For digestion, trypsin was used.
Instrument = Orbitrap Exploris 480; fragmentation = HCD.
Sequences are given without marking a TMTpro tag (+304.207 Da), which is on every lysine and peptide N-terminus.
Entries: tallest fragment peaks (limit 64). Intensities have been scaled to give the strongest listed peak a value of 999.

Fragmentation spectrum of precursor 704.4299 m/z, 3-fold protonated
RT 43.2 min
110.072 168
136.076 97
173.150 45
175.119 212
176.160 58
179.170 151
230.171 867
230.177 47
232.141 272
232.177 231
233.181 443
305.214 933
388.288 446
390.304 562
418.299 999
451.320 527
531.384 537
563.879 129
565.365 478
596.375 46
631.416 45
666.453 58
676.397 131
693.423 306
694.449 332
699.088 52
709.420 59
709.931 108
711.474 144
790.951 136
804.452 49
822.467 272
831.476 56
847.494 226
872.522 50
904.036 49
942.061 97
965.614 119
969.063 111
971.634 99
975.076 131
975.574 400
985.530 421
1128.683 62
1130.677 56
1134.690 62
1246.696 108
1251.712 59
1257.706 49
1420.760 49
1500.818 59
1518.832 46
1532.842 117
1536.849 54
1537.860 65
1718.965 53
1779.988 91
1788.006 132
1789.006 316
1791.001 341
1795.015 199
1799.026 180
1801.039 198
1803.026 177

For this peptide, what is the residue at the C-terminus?
Lysine, K.

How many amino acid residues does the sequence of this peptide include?
9 residues in total.

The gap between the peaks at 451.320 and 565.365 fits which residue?
The spacing of 114.045 matches asparagine (N), whose residue mass is 114.043.

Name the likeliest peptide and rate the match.
ILYKYEQNK (0.99)

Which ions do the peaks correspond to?
mz,ion
136.076,imm. Y
305.214,cleaved tag
390.304,a1+
418.299,b1+
451.320,y1+
531.384,b2+
563.879,b4++
565.365,y2+
596.375,int. YK
666.453,a3+
676.397,y3-NH3+
693.423,y3+
694.449,b3+
709.420,y6++
709.931,b6++
790.951,y7++
804.452,y4-H2O+
822.467,y4+
847.494,y8++
872.522,int. LYKY
985.530,y5+

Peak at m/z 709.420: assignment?
m/z 709.420 is due to y6++, that is, the last 6 residues (KYEQNK), charge 2+.

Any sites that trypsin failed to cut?
1 missed, following K4.

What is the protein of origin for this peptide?
Guanine nucleotide-binding protein subunit alpha-11 (Gna11, P21278), residues 99 to 107.

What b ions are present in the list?
b1, b2, b3, b4 and b6.